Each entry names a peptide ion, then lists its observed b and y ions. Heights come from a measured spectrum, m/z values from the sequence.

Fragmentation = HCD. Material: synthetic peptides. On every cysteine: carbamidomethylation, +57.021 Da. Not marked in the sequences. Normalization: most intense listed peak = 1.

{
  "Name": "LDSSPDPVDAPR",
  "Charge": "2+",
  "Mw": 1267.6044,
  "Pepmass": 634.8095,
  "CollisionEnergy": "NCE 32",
  "masses": [175.119, 229.118, 272.172, 316.150, 327.682, 343.209, 403.182, 433.722, 458.236, 477.238, 557.304, 615.262, 654.357, 769.384, 866.437, 953.469, 1040.501, 1155.528],
  "heights": [0.01, 0.30, 0.06, 0.08, 0.16, 0.23, 0.03, 0.25, 0.08, 0.06, 0.02, 0.02, 1.00, 0.11, 0.73, 0.09, 0.17, 0.07],
  "annotation": ["y1+", "b2+", "y2+", "b3+", "y6++", "y3+", "b4+", "y8++", "y4+", "y9++", "y5+", "b6+", "y6+", "y7+", "y8+", "y9+", "y10+", "y11+"]
}

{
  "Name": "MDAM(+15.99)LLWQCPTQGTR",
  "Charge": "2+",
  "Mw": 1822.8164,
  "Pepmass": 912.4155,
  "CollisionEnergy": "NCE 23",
  "masses": [175.119, 276.167, 318.112, 333.188, 461.247, 465.147, 562.294, 578.231, 659.347, 680.346, 691.315, 753.863, 789.382, 819.378, 877.395, 947.436, 1005.453, 1133.516, 1165.484, 1246.600, 1359.684, 1363.584, 1491.643],
  "heights": [0.04, 0.02, 0.05, 0.18, 0.04, 0.15, 0.03, 0.27, 0.44, 0.02, 0.38, 0.04, 0.07, 0.59, 0.20, 0.64, 0.16, 1.00, 0.10, 0.37, 0.14, 0.02, 0.03],
  "annotation": ["y1+", "y2+", "b3+", "y3+", "y4+", "b4+", "y5+", "b5+", "y6+", "y11++", "b6+", "y12++", "y13++", "y7+", "b7+", "y8+", "b8+", "y9+", "b9+", "y10+", "y11+", "b11+", "b12+"]
}

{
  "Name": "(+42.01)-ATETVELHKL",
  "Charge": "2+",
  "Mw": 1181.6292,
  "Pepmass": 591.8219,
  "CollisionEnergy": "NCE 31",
  "masses": [215.103, 260.197, 344.145, 369.729, 397.256, 420.253, 445.193, 484.774, 510.340, 535.298, 544.261, 639.382, 673.304, 738.451, 786.388, 839.499, 923.447, 968.541, 1051.542, 1069.589],
  "heights": [0.37, 0.52, 0.27, 0.04, 0.52, 0.16, 0.25, 0.12, 0.28, 0.56, 0.09, 0.55, 0.10, 0.53, 0.04, 1.00, 0.04, 0.30, 0.04, 0.12],
  "annotation": ["b2+", "y2+", "b3+", "y6++", "y3+", "y7++", "b4+", "y8++", "y4+", "y9++", "b5+", "y5+", "b6+", "y6+", "b7+", "y7+", "b8+", "y8+", "b9+", "y9+"]
}

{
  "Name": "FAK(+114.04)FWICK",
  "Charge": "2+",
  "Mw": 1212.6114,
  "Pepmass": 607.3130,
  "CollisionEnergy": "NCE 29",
  "masses": [147.113, 219.113, 307.143, 420.228, 461.251, 498.260, 533.779, 606.307, 608.319, 753.375, 794.398, 907.482, 995.513, 1066.550],
  "heights": [0.30, 0.28, 1.00, 0.46, 0.66, 0.43, 0.29, 0.50, 0.16, 0.98, 0.17, 0.17, 0.64, 0.31],
  "annotation": ["y1+", "b2+", "y2+", "y3+", "b3+", "y6++", "y7++", "y4+", "b4+", "y5+", "b5+", "b6+", "y6+", "y7+"]
}

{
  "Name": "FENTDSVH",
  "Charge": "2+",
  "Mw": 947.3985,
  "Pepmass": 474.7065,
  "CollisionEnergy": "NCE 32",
  "masses": [156.077, 255.145, 277.118, 342.177, 391.161, 457.204, 492.209, 558.252, 672.295, 801.337],
  "heights": [1.00, 0.20, 0.36, 0.21, 0.03, 0.18, 0.01, 0.25, 0.64, 0.24],
  "annotation": ["y1+", "y2+", "b2+", "y3+", "b3+", "y4+", "b4+", "y5+", "y6+", "y7+"]
}

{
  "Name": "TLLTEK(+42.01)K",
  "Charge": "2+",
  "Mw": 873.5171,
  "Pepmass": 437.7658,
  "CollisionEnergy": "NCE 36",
  "masses": [147.113, 215.139, 317.218, 446.261, 547.309, 660.393],
  "heights": [0.24, 0.52, 1.00, 0.22, 0.40, 0.38],
  "annotation": ["y1+", "b2+", "y2+", "y3+", "y4+", "y5+"]
}

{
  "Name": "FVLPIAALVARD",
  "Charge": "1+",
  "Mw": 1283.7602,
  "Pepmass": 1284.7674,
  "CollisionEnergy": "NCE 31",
  "masses": [247.144, 360.228, 457.281, 460.251, 641.402, 712.439, 715.410, 825.523, 924.592, 925.547, 1151.730],
  "heights": [0.25, 0.10, 0.19, 0.17, 0.19, 0.77, 0.12, 0.42, 0.19, 0.23, 1.00],
  "annotation": ["b2+", "b3+", "b4+", "y4+", "b6+", "b7+", "y7+", "b8+", "b9+", "y9+", "b11+"]
}

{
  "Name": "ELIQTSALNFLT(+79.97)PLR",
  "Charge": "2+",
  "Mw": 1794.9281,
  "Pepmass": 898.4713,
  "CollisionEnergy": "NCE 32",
  "masses": [175.119, 243.134, 356.218, 385.256, 566.270, 679.354, 826.422, 940.465, 1053.549, 1124.586, 1211.618, 1312.666],
  "heights": [0.21, 0.66, 0.15, 1.00, 0.16, 0.19, 0.26, 0.50, 0.29, 0.26, 0.54, 0.69],
  "annotation": ["y1+", "b2+", "b3+", "y3+", "y4+", "y5+", "y6+", "y7+", "y8+", "y9+", "y10+", "y11+"]
}

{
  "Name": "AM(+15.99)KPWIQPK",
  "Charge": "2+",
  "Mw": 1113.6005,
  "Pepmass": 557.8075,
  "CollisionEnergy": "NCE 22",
  "masses": [147.113, 219.080, 244.166, 347.175, 372.224, 448.771, 485.308, 522.289, 671.388, 743.391, 768.440, 871.449, 896.535],
  "heights": [0.01, 0.41, 0.34, 0.16, 0.07, 0.28, 0.03, 0.10, 0.03, 0.06, 1.00, 0.22, 0.24],
  "annotation": ["y1+", "b2+", "y2+", "b3+", "y3+", "y7++", "y4+", "y8++", "y5+", "b6+", "y6+", "b7+", "y7+"]
}